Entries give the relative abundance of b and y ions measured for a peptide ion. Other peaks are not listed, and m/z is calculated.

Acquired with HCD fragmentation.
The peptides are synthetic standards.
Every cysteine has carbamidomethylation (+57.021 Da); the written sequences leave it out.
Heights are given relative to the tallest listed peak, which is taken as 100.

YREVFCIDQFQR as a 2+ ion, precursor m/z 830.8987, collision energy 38
175.119 50 y1
303.178 7 y2
320.172 18 b2
428.195 5 b6++
449.214 11 b3
450.246 8 y3
542.250 2 b8++
548.283 10 b4
578.305 100 y4
693.331 15 y5
695.351 15 b5
749.367 5 y11++
806.416 11 y6
855.382 16 b6
966.446 21 y7
968.466 9 b7
1083.493 66 b8
1113.515 31 y8
1211.551 13 b9
1212.583 21 y9
1341.626 19 y10
1358.620 4 b10
1486.678 3 b11

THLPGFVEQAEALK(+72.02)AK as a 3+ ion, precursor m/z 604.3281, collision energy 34
147.113 15 y1
218.150 29 y2
239.114 50 b2
327.174 2 b6++
352.198 89 b3
376.708 6 b7++
418.266 68 y3
441.229 5 b8++
505.259 3 b9++
506.272 21 b5
531.350 38 y4
540.777 3 b10++
602.387 57 y5
653.341 100 b6
731.430 64 y6
752.409 55 b7
802.467 66 y7
881.452 24 b8
930.525 19 y8
1009.510 7 b9
1059.568 11 y9
1080.547 4 b10

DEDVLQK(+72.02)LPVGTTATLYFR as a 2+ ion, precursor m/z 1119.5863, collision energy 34
175.119 12 y1
245.077 13 b2
322.187 4 y2
360.104 42 b3
459.172 14 b4
485.251 5 y3
572.256 7 b5
598.335 3 y4
699.382 3 y5
700.315 5 b6
770.420 3 y6
871.467 3 y7
900.431 7 b7
972.515 2 y8
1013.515 2 b8
1029.536 11 y9
1128.605 3 y10
1209.636 4 b10
1225.658 100 y11
1338.742 25 y12
1538.858 13 y13
1666.916 6 y14
1780.000 2 y15

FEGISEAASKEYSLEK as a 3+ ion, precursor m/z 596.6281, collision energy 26
147.113 2 y1
276.155 1 y2
277.118 21 b2
334.140 5 b3
563.293 3 y10++
627.814 2 y11++
639.335 1 y5
671.330 20 y12++
727.872 4 y13++
756.383 100 y14++
768.377 2 y6
820.904 20 y15++
983.504 2 y8
1054.542 2 y9
1125.579 2 y10

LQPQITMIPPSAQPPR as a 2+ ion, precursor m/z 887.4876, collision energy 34
175.119 10 y1
242.150 6 b2
339.203 20 b3
369.224 6 y3
467.261 1 b4
497.283 1 y4
580.345 1 b5
752.405 4 y7
766.916 3 y14++
812.433 1 b7
849.458 100 y8
925.518 1 b8
962.542 15 y9
1093.582 9 y10
1194.630 23 y11
1307.714 10 y12
1435.773 1 y13
1532.825 8 y14

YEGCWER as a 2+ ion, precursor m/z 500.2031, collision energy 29
175.119 7 y1
293.113 18 b2
304.162 5 y2
350.135 2 b3
490.241 10 y3
650.271 6 y4
707.293 100 y5
836.336 30 y6